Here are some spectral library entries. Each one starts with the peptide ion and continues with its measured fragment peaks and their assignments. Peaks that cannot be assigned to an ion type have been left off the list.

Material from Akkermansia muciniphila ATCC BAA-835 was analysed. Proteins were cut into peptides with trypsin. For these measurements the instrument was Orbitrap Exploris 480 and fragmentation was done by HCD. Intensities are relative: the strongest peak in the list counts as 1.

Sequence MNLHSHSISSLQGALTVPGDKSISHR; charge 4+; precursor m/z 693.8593
101.071   0.079 = imm Q
104.053   0.078 = imm M
110.071   0.056 = imm H
175.119   0.058 = y1
242.150   0.051 = internal LQ
246.091   0.078 = b2
257.126   0.047 = internal QGA
343.197   0.056 = internal GALT
395.176   0.054 = b7-H2O^2
399.211   0.054 = y3
404.182   0.129 = b7^2
451.719   0.051 = b8-H2O^2
460.724   0.083 = b8^2
495.235   0.077 = b9-H2O^2
498.765   0.662 = y9^2
504.241   0.122 = b9^2
538.751   0.294 = b10-H2O^2
547.757   0.159 = b10^2
548.300   0.117 = y10^2
595.293   0.092 = b11-H2O^2
598.824   0.103 = y11^2
599.327   0.160 = y5
604.296   0.059 = b11^2
655.365   0.157 = y12^2
668.328   0.115 = b12^2
690.883   0.090 = y13^2
696.840   0.142 = b13^2
719.395   0.443 = y14^2
727.424   0.093 = y6
732.357   0.101 = b14^2
774.418   0.063 = y15-H2O^2
774.912   0.164 = y15-NH3^2
783.424   0.170 = y15^2
783.925   0.185 = y15^2 M+1
807.355   0.090 = b7
830.418   0.048 = b16-H2O^2
839.967   0.052 = y16^2
899.466   0.063 = y8
902.436   0.056 = b8-H2O
920.439   0.074 = b8
926.996   0.078 = y18^2
996.524   1.000 = y9
1076.495   0.081 = b10-H2O
1189.579   0.062 = b11-H2O
1196.641   0.089 = y11
Chance of being right: 0.99

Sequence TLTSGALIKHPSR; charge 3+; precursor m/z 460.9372
110.071   0.055 = imm H
161.092   0.069 = internal TS-CO
171.076   0.040 = internal TS-H2O
175.119   0.072 = y1
187.144   1.000 = a2
189.087   0.044 = internal TS
215.139   0.195 = b2
216.098   0.048 = internal SGA
228.098   0.034 = internal TSG-H2O
242.149   0.029 = internal GAL
242.187   0.024 = internal IK
246.109   0.041 = internal TSG
248.635   0.029 = y4^2
317.145   0.092 = internal TSGA
329.182   0.047 = internal SGAL
359.203   0.273 = y3
369.224   0.031 = y6^2
425.767   0.056 = y7^2
489.797   0.136 = y9^2
496.262   0.357 = y4
533.312   0.216 = y10^2
574.829   0.044 = y11-H2O^2
583.835   0.647 = y11^2
624.357   0.326 = y5
640.380   0.023 = y12^2
737.442   0.218 = y6
850.526   0.111 = y7
978.588   0.062 = y9
Chance of being right: 0.99

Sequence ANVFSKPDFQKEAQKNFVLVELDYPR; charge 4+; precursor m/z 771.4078
101.071   0.105 = imm Q
120.081   0.307 = imm F
136.076   0.207 = imm Y
169.061   0.160 = b2-NH3
175.119   0.215 = y1
186.087   1.000 = b2
213.087   0.089 = internal PD
216.134   0.160 = internal SK
272.172   0.162 = y2
285.156   0.387 = b3
435.235   0.493 = y3
550.262   0.375 = y4
663.347   0.506 = y5
792.390   0.940 = y6
884.461   0.106 = y22^3
891.457   0.751 = y7
907.971   0.212 = b16-H2O^2
966.515   0.098 = y24^3
990.499   0.148 = b17^2
1004.541   0.883 = y8
1040.041   0.134 = b18^2
1096.583   0.103 = b19^2
1103.609   0.193 = y9
1218.627   0.161 = y20^2
Chance of being right: 0.99